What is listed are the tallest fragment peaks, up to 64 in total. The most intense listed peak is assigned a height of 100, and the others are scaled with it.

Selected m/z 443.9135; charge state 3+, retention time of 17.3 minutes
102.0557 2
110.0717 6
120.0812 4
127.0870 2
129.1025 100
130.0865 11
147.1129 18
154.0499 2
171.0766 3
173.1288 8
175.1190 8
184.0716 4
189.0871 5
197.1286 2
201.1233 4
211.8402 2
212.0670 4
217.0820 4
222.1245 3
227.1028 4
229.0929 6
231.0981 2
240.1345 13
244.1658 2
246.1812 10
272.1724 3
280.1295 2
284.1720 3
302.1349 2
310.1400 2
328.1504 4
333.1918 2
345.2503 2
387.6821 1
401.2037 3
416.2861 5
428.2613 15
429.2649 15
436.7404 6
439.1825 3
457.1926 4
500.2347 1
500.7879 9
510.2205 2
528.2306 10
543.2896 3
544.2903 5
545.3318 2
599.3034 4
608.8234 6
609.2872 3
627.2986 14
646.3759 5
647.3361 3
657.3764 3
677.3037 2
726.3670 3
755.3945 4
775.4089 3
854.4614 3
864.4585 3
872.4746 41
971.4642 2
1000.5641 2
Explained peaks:
m/z 147.1129: y1 +K
m/z 246.1812: y2 +V
m/z 345.2503: y3 +V
m/z 173.1288: y3^2
m/z 416.2861: y4 +A
m/z 545.3318: y5 +E
m/z 646.3759: y6 +T
m/z 872.4746: y8 +PE
m/z 436.7404: y8^2
m/z 1000.5641: y9 +K
m/z 500.7879: y9^2
m/z 608.8234: y11^2 +SE
m/z 201.1233: b2 +IS
m/z 129.1025: y1-18
m/z 130.0865: y1-17
m/z 854.4614: y8-18
m/z 302.1349: int(TEA)
m/z 310.1400: int(PET-18)
m/z 328.1504: int(PET)
m/z 401.2037: int(TEAV)
m/z 457.1926: int(PETE)
m/z 528.2306: int(PETEA)
m/z 627.2986: int(PETEAV)
m/z 102.0557: immonium E
Plausible peptides:
  ISEKPETEAVVK [very strong]
Modified residues: none; Precursor mass error: -0.1 ppm; Intensity explained: 63%; Organism: Homo sapiens; Peptide ends: one end was not made by the enzyme; Order not fixed by the main ion series: P5-E6

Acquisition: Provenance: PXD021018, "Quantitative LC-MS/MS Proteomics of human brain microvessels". Sample: Homo sapiens. Sample details: material: brain microvessels; extract: tryptic peptides (FASP). Enzyme used for proteolysis: trypsin. Fragmentation: HCD; instrument: Q Exactive HF.